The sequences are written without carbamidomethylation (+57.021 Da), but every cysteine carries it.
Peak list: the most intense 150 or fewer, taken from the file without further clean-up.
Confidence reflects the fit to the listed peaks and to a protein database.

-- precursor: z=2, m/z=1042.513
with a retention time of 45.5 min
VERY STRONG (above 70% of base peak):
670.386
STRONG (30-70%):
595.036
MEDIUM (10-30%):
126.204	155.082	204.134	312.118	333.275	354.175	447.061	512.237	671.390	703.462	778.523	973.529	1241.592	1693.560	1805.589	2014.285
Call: EAEVTLEAGGAEQEPGQALGK
Certainty: 60%
Lower-ranked matches: none close
Explained peaks: PG internal (155.082), y2 (204.134), b3-H2O (312.118), PGQA internal (354.175), b5-H2O (512.237), y7 (670.386), y7 iso1 (671.390), y13 (1241.592)

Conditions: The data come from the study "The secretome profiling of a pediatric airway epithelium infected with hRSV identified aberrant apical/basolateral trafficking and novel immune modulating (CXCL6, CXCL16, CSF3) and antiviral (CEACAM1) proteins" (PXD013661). The specimen is from Homo sapiens. Conditions of this sample: material: well-differentiated pediatric bronchial epithelial cell culture secretome; time: 96 hours post-infection. Cleaved with trypsin. Run on Q Exactive, fragmented with HCD.